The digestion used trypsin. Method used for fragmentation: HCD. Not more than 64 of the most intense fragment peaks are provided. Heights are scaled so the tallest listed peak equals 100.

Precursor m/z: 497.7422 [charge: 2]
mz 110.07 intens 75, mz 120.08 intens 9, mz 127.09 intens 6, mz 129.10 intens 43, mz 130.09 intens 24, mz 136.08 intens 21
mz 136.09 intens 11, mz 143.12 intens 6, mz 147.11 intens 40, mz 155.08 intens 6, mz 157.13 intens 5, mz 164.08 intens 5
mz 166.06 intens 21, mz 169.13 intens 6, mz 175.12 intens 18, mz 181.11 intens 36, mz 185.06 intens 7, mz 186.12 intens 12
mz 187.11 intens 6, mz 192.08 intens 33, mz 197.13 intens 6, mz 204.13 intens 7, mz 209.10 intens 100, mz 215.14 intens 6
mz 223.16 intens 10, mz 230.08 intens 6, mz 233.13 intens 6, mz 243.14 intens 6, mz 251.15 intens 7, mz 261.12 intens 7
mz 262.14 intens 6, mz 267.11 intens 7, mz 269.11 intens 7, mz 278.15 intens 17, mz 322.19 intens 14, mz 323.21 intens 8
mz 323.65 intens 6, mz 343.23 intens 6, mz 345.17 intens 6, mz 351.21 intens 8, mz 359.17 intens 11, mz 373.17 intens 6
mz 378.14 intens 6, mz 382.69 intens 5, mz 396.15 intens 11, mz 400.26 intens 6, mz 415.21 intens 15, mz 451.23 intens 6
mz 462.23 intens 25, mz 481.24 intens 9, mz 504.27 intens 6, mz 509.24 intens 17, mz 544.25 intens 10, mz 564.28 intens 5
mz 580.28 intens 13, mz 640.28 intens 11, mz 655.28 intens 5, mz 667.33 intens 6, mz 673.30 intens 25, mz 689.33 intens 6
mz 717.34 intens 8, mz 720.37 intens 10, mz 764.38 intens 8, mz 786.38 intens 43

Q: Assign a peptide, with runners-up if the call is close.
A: AHIEEHMK (near certain, 99%)

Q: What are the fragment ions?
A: Imm-H at 110.07, y1-H2O at 129.10, y1-NH3 at 130.09, y1 at 147.11, a2 at 181.11, b2 at 209.10, int IE-CO at 215.14, int HI-CO at 223.16, int IE at 243.14, int HI at 251.15, int EH at 267.11, int HM at 269.11, y2 at 278.15, b3 at 322.19, b6 2+ at 359.17, int EEH-H2O at 378.14, int EEH at 396.15, y3 at 415.21, b4 at 451.23, y7 2+ at 462.23, int HIEE at 509.24, y4 at 544.25, b5 at 580.28, y5 at 673.30, b6 at 717.34, y6 at 786.38

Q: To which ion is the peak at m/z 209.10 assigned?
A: It is b2 at m/z 209.10: the first 2 residues (AH), charge 1+.

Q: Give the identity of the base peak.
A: m/z 209.10 is assigned as b2, that is, the first 2 residues (AH), charge 1+.

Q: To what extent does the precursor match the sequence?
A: Calculated m/z 497.7424 implies an error of -0.4 ppm.